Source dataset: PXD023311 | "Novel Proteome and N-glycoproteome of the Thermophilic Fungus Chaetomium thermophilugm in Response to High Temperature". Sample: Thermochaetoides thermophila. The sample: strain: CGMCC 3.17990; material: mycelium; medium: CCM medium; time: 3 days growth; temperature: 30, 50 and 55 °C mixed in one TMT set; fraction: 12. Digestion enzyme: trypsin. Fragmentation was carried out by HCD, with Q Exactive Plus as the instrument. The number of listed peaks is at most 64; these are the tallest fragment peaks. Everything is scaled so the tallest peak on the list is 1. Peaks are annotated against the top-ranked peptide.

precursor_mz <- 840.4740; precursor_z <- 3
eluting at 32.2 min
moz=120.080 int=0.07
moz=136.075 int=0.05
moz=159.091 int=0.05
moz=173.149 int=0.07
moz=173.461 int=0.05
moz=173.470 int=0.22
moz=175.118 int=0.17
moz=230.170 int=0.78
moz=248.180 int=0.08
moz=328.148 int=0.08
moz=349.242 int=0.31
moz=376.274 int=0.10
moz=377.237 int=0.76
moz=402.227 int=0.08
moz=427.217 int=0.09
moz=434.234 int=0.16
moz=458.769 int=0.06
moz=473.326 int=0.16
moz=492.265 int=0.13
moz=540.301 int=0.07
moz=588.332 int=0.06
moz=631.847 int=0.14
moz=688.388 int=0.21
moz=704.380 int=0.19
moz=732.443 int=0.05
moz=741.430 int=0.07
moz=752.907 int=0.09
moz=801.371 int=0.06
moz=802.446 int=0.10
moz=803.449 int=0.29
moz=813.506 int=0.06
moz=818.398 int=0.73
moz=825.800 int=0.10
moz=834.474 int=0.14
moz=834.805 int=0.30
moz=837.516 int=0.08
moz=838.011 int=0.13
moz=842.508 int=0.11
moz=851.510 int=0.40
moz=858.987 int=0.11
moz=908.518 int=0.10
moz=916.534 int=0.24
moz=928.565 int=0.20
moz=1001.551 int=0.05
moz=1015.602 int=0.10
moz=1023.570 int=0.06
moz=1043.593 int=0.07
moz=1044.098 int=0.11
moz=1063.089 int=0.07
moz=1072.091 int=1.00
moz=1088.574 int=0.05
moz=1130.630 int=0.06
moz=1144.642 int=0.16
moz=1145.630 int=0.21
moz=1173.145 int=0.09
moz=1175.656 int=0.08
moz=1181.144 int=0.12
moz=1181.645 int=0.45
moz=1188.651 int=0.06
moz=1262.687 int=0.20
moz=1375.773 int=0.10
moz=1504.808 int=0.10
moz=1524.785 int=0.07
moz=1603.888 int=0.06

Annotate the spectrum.
175.118 is y1 +R, 434.234 is y4 +ATS, 818.398 is y8, 1175.656 is y9 +K[TMT6plex], 588.332 is y9²⁺, 1262.687 is y10 +S, 631.847 is y10²⁺, 1375.773 is y11 +L, 688.388 is y11²⁺, 1504.808 is y12 +E, 752.907 is y12²⁺, 1603.888 is y13 +V, 802.446 is y13²⁺, 858.987 is y14²⁺ +L, 908.518 is y15²⁺ +V, 1023.570 is y17²⁺ +TE, 1072.091 is y18²⁺ +P, 377.237 is b1 +[TMT6plex]-F, 704.380 is b4 +PTE, 803.449 is b5 +V, 916.534 is b6 +L, 1015.602 is b7 +V, 1144.642 is b8 +E, 851.510 is b11²⁺ +LSK[TMT6plex], 1043.593 is b15²⁺, 1173.145 is b18²⁺ +ATS, 801.371 is y8-NH3, 1063.089 is y18-H2O²⁺, 842.508 is b11-H2O²⁺, 349.242 is a1, 834.474 is parent-H2O³⁺, 834.805 is parent-NH3³⁺, 328.148 is internal-PTE, 427.217 is internal-PTEV, 540.301 is internal-PTEVL, 120.080 is Imm-F, 230.170 is tag ion, 1044.098 is b15²⁺ isotope

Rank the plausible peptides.
1. [TMT6plex]-FPTEVLVELSK[TMT6plex]PASEATSR (99%)

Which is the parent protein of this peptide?
CTLH domain-containing protein (CTHT_0061820, G0SFF1, Chaetomium thermophilum), residues 462 to 480.

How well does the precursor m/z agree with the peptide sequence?
Against the calculated m/z of 840.4756, the error is -1.9 ppm.